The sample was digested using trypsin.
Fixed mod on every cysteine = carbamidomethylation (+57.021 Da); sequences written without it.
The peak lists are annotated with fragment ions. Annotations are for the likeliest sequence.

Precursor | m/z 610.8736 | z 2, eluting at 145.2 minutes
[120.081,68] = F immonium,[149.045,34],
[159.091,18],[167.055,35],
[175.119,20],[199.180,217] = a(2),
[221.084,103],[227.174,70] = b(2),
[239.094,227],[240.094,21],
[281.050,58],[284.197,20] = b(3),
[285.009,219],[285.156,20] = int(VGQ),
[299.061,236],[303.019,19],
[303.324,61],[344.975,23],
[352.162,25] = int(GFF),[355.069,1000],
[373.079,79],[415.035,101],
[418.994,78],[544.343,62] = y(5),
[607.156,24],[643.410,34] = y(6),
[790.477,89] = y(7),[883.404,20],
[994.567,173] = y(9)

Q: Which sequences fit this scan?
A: LLGFFVGQVLK
Estimated confidence: 0.99
Lower-ranked matches: n/a

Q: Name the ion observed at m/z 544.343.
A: Ion y(5) is the peak at m/z 544.343: the last 5 residues (GQVLK), charge 1+.